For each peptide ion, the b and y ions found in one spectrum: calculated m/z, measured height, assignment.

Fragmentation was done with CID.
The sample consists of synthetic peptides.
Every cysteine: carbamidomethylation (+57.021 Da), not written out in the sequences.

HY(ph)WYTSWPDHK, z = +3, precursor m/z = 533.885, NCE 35
191.052	1	b2++
200.103	2	y3++
248.629	13	y4++
284.172	16	y2+
341.669	19	y5++
365.623	3	b4++
381.096	8	b2+
385.185	11	y6++
399.199	5	y3+
416.147	23	b5++
435.709	11	y7++
459.663	7	b6++
496.251	100	y4+
517.241	30	y8++
552.702	2	b7++
567.175	4	b3+
601.229	3	b8++
610.280	3	y9++
658.742	5	b9++
682.331	24	y5+
727.272	17	b10++
730.238	25	b4+
731.795	7	y10++
769.363	23	y6+
831.286	14	b5+
870.410	3	y7+
918.318	15	b6+
1104.397	3	b7+

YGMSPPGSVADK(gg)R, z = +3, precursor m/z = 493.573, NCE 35
175.119	3	y1+
209.132	9	y2++
221.092	14	b2+
266.646	1	y3++
302.164	12	y4++
352.133	16	b3+
395.214	3	y6++
417.257	16	y2+
423.725	3	y7++
439.165	23	b4+
472.251	23	y8++
520.778	100	y9++
532.284	27	y3+
536.217	8	b5+
564.294	65	y10++
603.321	40	y4+
629.814	36	y11++
633.270	4	b6+
652.801	3	b12++
658.325	51	y12++
690.292	7	b7+
702.389	6	y5+
777.324	5	b8+
846.443	1	y7+
876.392	5	b9+
943.496	2	y8+
1062.456	4	b11+

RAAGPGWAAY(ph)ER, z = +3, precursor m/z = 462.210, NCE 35
227.132	2	b5++
304.162	4	y2+
309.618	16	y4++
345.136	43	y5++
348.682	61	b7++
356.204	2	b4+
384.201	100	b8++
419.720	61	b9++
438.176	9	y6++
453.257	9	b5+
510.278	9	b6+
541.234	7	b10++
547.191	35	y3+
579.242	1	y10++
605.756	2	b11++
618.228	64	y4+
689.265	27	y5+
696.358	23	b7+
767.395	8	b8+

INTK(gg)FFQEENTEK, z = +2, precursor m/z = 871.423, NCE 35
276.155	2	y2+
329.182	2	b3+
377.203	6	y3+
439.199	1	y7++
491.246	24	y4+
571.320	12	b4+
586.267	1	y9++
620.289	22	y5+
683.325	3	b10++
707.336	14	y10++
718.388	21	b5+
749.331	69	y6+
757.860	100	y11++
798.370	3	b12++
814.881	76	y12++
877.390	8	y7+
993.515	12	b7+
1024.458	73	y8+
1122.558	11	b8+
1171.527	93	y9+
1251.600	9	b9+
1365.643	5	b10+
1413.664	10	y10+
1466.691	4	b11+
1514.712	5	y11+
1595.734	5	b12+

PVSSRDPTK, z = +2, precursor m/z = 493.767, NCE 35
147.113	3	y1+
197.128	5	b2+
230.624	1	y4++
248.160	3	y2+
284.160	1	b3+
345.213	68	y3+
395.706	3	y7++
420.714	3	b8++
445.241	3	y8++
460.240	2	y4+
527.294	1	b5+
616.341	2	y5+
642.321	100	b6+
703.373	2	y6+
790.405	19	y7+
840.421	5	b8+
889.474	2	y8+

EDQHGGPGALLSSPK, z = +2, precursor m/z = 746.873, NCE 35
244.166	13	y2+
331.198	8	y3+
373.135	2	b3+
418.230	14	y4+
463.769	15	y10++
492.280	15	y11++
510.194	16	b4+
531.314	14	y5+
560.809	58	y12++
567.216	15	b5+
624.237	17	b6+
624.838	48	y13++
644.398	13	y6+
673.820	3	b14++
682.352	18	y14++
715.435	7	y7+
721.290	4	b7+
772.456	2	y8+
778.311	2	b8+
849.349	6	b9+
869.509	37	y9+
926.531	47	y10+
962.433	12	b10+
983.552	100	y11+
1075.517	17	b11+
1120.611	17	y12+
1162.549	5	b12+
1249.581	11	b13+

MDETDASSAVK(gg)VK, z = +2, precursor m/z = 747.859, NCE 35
246.181	8	y2+
247.075	9	b2+
376.117	13	b3+
416.748	2	y7++
477.165	10	b4+
488.319	72	y3+
509.780	1	y9++
560.304	5	y10++
587.388	46	y4+
592.192	21	b5+
625.272	21	b11++
658.425	36	y5+
663.229	17	b6+
674.806	2	b12++
682.339	16	y12++
832.489	100	y7+
837.293	5	b8+
903.526	57	y8+
908.330	8	b9+
1007.399	18	b10+
1018.553	51	y9+
1119.600	33	y10+
1248.643	5	y11+
1249.536	17	b11+
1348.605	17	b12+
1363.670	2	y12+

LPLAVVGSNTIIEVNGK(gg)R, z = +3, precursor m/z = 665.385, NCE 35
211.144	8	b2+
294.664	2	y4++
324.228	8	b3+
344.198	4	y5++
395.265	15	b4+
408.720	7	y6++
417.257	9	y2+
465.262	28	y7++
474.278	50	y3+
494.334	47	b5+
521.804	6	y8++
572.328	11	y9++
588.321	100	y4+
593.402	34	b6+
629.349	8	y10++
650.424	17	b7+
672.865	5	y11++
687.390	67	y5+
701.376	38	y12++
737.456	6	b8+
750.910	98	y13++
800.444	50	y14++
816.432	82	y6+
835.963	60	y15++
851.499	9	b9+
892.505	35	y16++
910.517	33	b17++
929.516	83	y7+
941.031	10	y17++
952.546	44	b10+
1042.600	5	y8+
1065.630	47	b11+
1143.648	2	y9+
1178.714	9	b12+
1307.757	9	b13+

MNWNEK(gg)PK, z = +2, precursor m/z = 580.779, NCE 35
244.166	40	y2+
246.091	37	b2+
432.170	22	b3+
458.238	56	y6++
459.200	2	b6++
486.303	62	y3+
507.727	10	b7++
515.259	65	y7++
546.213	15	b4+
615.346	28	y4+
675.255	20	b5+
729.389	69	y5+
915.468	100	y6+
917.393	45	b6+
1014.446	7	b7+
1029.511	13	y7+

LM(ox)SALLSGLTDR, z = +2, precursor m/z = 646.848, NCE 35
261.127	19	b2+
290.146	6	y2+
324.669	2	y6++
348.159	14	b3+
381.211	2	y7++
391.194	24	y3+
419.196	20	b4+
437.753	5	y8++
473.272	6	y9++
504.278	25	y4+
516.788	8	y10++
532.280	35	b5+
561.299	62	y5+
590.306	33	y11++
732.396	16	b7+
761.415	87	y7+
789.417	6	b8+
874.499	55	y8+
902.502	12	b9+
945.536	20	y9+
1003.549	1	b10+
1032.568	100	y10+
1118.576	3	b11+
1179.604	1	y11+

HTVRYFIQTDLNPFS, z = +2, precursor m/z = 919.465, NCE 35
350.171	34	y3+
464.214	10	y4+
494.283	4	b4+
523.283	2	b8++
573.806	2	b9++
577.298	4	y5+
631.320	19	b10++
657.347	5	b5+
687.862	17	b11++
692.325	2	y6+
744.883	60	b12++
793.373	39	y7+
804.415	22	b6+
850.936	2	y14++
866.944	100	b14++
1034.515	7	y9+
1045.558	33	b8+
1146.605	16	b9+
1261.632	30	b10+
1344.647	2	y11+
1374.716	34	b11+
1488.759	99	b12+
1500.748	3	y12+
1599.817	6	y13+
1700.864	2	y14+